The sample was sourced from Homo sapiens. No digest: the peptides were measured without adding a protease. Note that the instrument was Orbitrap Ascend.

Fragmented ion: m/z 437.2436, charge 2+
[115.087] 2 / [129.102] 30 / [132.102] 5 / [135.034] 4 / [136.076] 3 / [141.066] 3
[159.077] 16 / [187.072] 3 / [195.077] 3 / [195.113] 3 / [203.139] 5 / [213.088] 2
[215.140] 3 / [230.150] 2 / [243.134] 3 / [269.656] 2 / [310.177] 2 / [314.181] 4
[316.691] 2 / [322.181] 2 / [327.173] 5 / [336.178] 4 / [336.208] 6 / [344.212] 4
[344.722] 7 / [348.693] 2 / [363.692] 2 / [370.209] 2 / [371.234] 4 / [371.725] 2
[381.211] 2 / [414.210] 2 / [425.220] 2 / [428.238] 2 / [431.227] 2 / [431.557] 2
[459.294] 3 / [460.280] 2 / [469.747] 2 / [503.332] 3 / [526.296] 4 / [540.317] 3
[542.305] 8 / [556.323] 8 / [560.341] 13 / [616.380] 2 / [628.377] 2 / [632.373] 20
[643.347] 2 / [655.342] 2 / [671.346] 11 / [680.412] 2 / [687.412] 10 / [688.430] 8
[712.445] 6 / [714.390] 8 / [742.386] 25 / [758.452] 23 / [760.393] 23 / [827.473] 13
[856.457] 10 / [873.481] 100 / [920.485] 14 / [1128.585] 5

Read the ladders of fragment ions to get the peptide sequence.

Precursor m/z = 437.2436, charge = 2+, neutral mass = 872.473 Da.

From the C-terminus, the y series, with water plus one proton (19.018) as its origin:
y1 132.102: +113.084 = L/I
y2 203.139: +71.037 = A
y4 460.280: +257.141 = a gap, perhaps E + K, or R + T
y5 616.380: +156.100 = R
y6 687.412: +71.032 = A
y7 758.452: +71.040 = A
The last y ion falls 115.03 short of MH+, which corresponds to D

Reading the b ions from the N-terminus, with a proton (1.007) as the start:
b? 187.072: +186.065 = a gap, perhaps W, or A + D, or E + G
b? 414.210: +227.138 = a gap, perhaps A + R, or L/I + N, or Q + V
b? 542.305: +128.095 = K
b? 671.346: +129.041 = E
b? 742.386: +71.040 = A
Spacing between the final b ion and MH+ minus water: 113.08 = L/I

Match = DAARKEAL, mass (calc.) = 872.472 Da. Note that the steps do not separate L from I.

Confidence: 99%
Assigned peaks:
m/z 132.102: y1
m/z 159.077: a2
m/z 187.072: b2
m/z 203.139: y2
m/z 327.173: b6-H2O^2
m/z 336.178: b6^2
m/z 344.212: y6^2
m/z 414.210: b4
m/z 428.238: precursor-H2O^2
m/z 460.280: y4
m/z 542.305: b5
m/z 616.380: y5
m/z 671.346: b6
m/z 687.412: y6
m/z 714.390: a7
m/z 742.386: b7
m/z 758.452: y7
m/z 873.481: precursor